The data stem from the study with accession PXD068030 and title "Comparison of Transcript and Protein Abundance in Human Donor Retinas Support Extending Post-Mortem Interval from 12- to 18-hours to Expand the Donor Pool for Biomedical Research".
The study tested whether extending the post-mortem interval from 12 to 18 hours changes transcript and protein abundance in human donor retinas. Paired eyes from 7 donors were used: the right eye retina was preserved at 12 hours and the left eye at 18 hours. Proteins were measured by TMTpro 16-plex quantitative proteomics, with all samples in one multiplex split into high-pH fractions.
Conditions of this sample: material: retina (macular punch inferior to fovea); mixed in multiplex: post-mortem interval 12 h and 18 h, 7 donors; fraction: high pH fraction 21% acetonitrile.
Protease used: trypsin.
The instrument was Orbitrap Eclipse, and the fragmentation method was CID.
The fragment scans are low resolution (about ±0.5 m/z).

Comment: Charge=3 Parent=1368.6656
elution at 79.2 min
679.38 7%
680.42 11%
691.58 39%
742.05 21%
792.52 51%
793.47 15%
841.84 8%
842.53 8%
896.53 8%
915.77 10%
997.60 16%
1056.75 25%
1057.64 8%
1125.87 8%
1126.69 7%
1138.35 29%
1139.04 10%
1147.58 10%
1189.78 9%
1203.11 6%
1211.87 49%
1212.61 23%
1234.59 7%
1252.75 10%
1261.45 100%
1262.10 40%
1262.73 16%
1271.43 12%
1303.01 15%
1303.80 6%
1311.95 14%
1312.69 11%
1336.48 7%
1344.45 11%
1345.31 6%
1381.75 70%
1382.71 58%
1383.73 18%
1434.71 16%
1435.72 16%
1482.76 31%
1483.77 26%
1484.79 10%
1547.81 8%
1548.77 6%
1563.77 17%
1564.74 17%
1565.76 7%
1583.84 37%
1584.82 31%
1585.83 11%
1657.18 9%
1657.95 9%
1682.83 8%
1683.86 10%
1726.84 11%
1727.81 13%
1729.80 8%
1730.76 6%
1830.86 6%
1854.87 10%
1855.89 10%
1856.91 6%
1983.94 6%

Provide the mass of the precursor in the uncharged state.
Computed: 4102.975 Da. Method: (m/z − 1.00728) × 3.

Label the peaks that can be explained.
[(680.42, "y3 +TQK[+304.2071]"), (896.53, "y5 +SE"), (997.60, "y6 +T"), (1381.75, "y10"), (691.58, "y10^2"), (1482.76, "y11 +T"), (742.05, "y11^2"), (1583.84, "y12 +T"), (1682.83, "y13 +V"), (841.84, "y13^2"), (915.77, "y14^2 +F"), (1125.87, "y17^2 +QEY"), (1189.78, "y18^2 +Q"), (1271.43, "y19^2 +Y"), (1435.72, "y22^2 +SLE"), (1657.18, "y26^2"), (679.38, "b3 +[+304.2071]-MQD"), (1147.58, "b7"), (1234.59, "b8 +S"), (1434.71, "b10 +SL"), (1563.77, "b11 +E"), (1726.84, "b12 +Y"), (1854.87, "b13 +Q"), (1056.75, "b15^2 +QE"), (1138.35, "b16^2 +Y"), (1211.87, "b17^2 +F"), (1261.45, "b18^2 +V"), (1311.95, "b19^2 +T"), (1262.10, "y19-H2O^2"), (792.52, "b4 or y12^2"), (1382.71, "y10 isotope"), (1483.77, "y11 isotope"), (1564.74, "b11 isotope"), (1584.82, "y12 isotope"), (1683.86, "y13 isotope"), (1727.81, "b12 isotope"), (1855.89, "b13 isotope")]

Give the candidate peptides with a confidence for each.
* [+304.2071]-MQDLPEESSLEYQQEYFVTTPGTETSETQK[+304.2071] | 99%

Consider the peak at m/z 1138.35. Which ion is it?
Ion: b16^2. m/z: 1138.35. Corresponds to the first 16 residues (MQDLPEESSLEYQQEY), charge 2+.